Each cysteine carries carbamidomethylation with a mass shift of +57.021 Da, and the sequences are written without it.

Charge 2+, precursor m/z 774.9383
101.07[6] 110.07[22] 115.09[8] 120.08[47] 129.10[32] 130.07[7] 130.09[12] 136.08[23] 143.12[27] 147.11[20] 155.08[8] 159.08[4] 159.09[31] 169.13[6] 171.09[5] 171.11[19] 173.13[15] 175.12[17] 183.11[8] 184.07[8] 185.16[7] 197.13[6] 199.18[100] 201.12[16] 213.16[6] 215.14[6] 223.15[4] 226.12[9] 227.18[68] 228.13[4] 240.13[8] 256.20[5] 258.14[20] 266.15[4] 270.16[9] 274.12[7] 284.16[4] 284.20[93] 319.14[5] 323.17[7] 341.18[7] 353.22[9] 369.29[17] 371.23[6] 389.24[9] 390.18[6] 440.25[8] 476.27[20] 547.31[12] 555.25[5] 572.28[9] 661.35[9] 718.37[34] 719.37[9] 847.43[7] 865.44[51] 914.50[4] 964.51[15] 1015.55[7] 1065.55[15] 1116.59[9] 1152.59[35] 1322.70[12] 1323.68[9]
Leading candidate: ILGISTVFGNASLEK [secure, 99%]
Mods: none
Molecular formula: C70H117N17O22
Monoisotopic mass: 1547.8559 Da
Mass error: +4.0 ppm
Share of listed intensity explained: 70%
Cleavages seen: 12 of 14
Precursor neutral mass: 1547.862 Da
Marked peaks:
101.07[6][unassigned] 110.07[22][unassigned] 115.09[8][unassigned] 120.08[47][imm F] 129.10[32][y1-H2O] 130.07[7][unassigned] 130.09[12][y1-NH3] 136.08[23][unassigned] 143.12[27][int(LG-CO)] 147.11[20][y1] 155.08[8][unassigned] 159.08[4][int(AS)] 159.09[31][unassigned] 169.13[6][unassigned] 171.09[5][unassigned] 171.11[19][int(LG)] 173.13[15][int(IS-CO)] 175.12[17][unassigned] 183.11[8][int(IS-H2O)] 184.07[8][unassigned] 185.16[7][unassigned] 197.13[6][unassigned] 199.18[100][a2] 201.12[16][int(IS)] 213.16[6][unassigned] 215.14[6][unassigned] 223.15[4][unassigned] 226.12[9][unassigned] 227.18[68][b2] 228.13[4][unassigned] 240.13[8][unassigned] 256.20[5][a3] 258.14[20][y2-H2O] 266.15[4][unassigned] 270.16[9][unassigned] 274.12[7][unassigned] 284.16[4][unassigned] 284.20[93][b3] 319.14[5][int(FGN)] 323.17[7][unassigned] 341.18[7][unassigned] 353.22[9][unassigned] 369.29[17][unassigned] 371.23[6][y3-H2O] 389.24[9][y3] 390.18[6][int(FGNA)] 440.25[8][unassigned] 476.27[20][y4] 547.31[12][y5] 555.25[5][unassigned] 572.28[9][unassigned] 661.35[9][y6] 718.37[34][y7] 719.37[9][unassigned] 847.43[7][y8-H2O] 865.44[51][y8] 914.50[4][unassigned] 964.51[15][y9] 1015.55[7][unassigned] 1065.55[15][y10] 1116.59[9][unassigned] 1152.59[35][y11] 1322.70[12][y13] 1323.68[9][unassigned]

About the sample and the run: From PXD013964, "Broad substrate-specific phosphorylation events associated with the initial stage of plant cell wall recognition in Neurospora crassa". The sample material stems from Neurospora crassa. Recorded for this sample: strain: FGSC 2489; genotype: wild type; medium: Vogel's salts, pre-grown on 2% sucrose; treatment: glucomannodextrins; dose: 2 mM; time: 2 minute. The peptides result from digestion with trypsin. Run on Q Exactive.